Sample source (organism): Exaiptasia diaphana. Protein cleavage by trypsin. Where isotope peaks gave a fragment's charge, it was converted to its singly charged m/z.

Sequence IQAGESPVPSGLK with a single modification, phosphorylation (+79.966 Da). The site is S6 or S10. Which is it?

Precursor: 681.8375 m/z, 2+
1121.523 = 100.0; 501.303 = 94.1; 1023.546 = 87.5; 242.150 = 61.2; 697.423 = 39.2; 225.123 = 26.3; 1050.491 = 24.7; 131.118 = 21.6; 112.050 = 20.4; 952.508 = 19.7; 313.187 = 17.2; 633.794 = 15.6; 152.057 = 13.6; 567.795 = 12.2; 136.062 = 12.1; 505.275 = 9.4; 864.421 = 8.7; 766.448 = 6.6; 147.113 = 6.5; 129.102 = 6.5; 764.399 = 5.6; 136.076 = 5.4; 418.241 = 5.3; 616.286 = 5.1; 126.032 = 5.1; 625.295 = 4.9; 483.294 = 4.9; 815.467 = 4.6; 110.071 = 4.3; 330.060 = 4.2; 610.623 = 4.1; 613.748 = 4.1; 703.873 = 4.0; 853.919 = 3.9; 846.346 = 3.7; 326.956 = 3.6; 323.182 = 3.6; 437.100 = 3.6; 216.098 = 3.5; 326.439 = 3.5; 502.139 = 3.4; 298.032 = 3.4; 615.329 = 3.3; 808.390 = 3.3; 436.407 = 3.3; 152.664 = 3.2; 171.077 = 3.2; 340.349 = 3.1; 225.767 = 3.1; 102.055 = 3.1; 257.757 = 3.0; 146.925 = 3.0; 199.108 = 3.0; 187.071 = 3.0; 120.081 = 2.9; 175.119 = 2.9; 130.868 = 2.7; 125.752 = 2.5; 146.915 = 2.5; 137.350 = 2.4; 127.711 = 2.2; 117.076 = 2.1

S6 accounts for y5 at 501.303 and y7 at 697.423, which S10 cannot do. The modified residue is S6: IQAGES(+79.97)PVPSGLK.

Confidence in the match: 0.99
Fragment annotation: 147.113 (y1) | 501.303 (y5) | 697.423 (y7) | 864.421 (y8) | 1050.491 (y10) | 1121.523 (y11) | 625.295 (y12²⁺) | 242.150 (b2) | 313.187 (b3) | 129.102 (y1-H2O) | 483.294 (y5-H2O) | 766.448 (y8-H3PO4) | 952.508 (y10-H3PO4) | 1023.546 (y11-H3PO4) | 616.286 (y12-H2O²⁺) | 225.123 (b2-NH3) | 764.399 (b8-H3PO4) | 187.071 (int(GE)) | 102.055 (imm(E))